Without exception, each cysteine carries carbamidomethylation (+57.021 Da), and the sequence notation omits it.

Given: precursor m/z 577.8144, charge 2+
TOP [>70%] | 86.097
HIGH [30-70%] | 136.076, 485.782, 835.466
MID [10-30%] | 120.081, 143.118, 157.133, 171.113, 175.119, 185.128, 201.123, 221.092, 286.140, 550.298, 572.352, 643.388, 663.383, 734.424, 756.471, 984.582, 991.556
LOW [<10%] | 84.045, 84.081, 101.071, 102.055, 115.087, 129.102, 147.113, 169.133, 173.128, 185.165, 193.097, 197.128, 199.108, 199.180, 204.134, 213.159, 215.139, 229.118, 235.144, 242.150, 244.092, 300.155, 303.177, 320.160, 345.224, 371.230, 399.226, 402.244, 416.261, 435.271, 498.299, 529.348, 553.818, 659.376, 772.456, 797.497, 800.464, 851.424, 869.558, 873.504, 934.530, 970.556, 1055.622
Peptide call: YGVTAIDLFR
Est. probability: 0.99
PTMs: none; Chemical formula: C54H83N13O15; Backbone bonds with an ion: 8 of 9; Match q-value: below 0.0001
What each peak is:
| m/z | ion |
|---|---|
| 86.097 | imm(L/I) |
| 120.081 | imm(F) |
| 136.076 | imm(Y) |
| 157.133 | internal AI-CO |
| 173.128 | internal VT-CO |
| 175.119 | y1 |
| 185.128 | internal AI |
| 193.097 | a2 |
| 201.123 | internal VT |
| 221.092 | b2 |
| 229.118 | internal ID |
| 300.155 | internal AID |
| 320.160 | b3 |
| 435.271 | y3 |
| 550.298 | y4 |
| 663.383 | y5 |
| 734.424 | y6 |
| 835.466 | y7 |
| 934.530 | y8 |
| 991.556 | y9 |

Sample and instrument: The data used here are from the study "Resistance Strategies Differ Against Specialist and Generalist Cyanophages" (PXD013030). Experimental condition: organism: Synechococcus; treatment: uninfected. Proteins were proteolysed with trypsin. Precursors were fragmented using HCD; instrument: Q Exactive.